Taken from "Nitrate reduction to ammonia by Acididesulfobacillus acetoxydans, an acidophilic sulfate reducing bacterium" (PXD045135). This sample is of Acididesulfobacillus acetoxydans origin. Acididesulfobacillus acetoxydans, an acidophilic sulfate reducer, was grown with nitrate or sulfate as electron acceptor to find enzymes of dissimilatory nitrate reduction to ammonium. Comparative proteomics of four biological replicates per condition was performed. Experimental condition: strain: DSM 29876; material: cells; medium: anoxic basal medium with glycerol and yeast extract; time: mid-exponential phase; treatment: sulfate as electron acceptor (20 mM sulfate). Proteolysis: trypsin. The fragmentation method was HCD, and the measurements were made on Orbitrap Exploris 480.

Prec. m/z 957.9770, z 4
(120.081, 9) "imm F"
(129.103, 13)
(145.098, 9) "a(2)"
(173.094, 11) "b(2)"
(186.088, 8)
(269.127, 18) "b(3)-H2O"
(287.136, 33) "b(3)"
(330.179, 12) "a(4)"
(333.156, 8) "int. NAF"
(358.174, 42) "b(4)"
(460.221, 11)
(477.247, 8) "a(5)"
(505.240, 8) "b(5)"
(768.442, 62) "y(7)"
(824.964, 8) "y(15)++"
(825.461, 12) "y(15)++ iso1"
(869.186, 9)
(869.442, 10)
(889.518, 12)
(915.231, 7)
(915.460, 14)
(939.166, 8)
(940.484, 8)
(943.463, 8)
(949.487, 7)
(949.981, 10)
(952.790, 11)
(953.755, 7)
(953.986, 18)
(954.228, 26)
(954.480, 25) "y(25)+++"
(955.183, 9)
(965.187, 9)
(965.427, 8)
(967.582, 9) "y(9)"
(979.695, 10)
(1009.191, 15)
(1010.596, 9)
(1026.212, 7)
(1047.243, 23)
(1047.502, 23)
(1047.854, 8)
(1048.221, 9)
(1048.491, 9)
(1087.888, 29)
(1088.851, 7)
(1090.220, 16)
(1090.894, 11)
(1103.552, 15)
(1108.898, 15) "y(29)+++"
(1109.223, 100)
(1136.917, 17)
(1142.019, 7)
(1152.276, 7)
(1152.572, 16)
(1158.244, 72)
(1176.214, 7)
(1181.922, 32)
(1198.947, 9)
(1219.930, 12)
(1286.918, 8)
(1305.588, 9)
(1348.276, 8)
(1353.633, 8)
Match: ATNAFGENYM[Oxidation]ETHNDVLEKYGKYGLAKPTPANLR
Conf.: tentative, 60%
Measured neutral mass: 3827.879 Da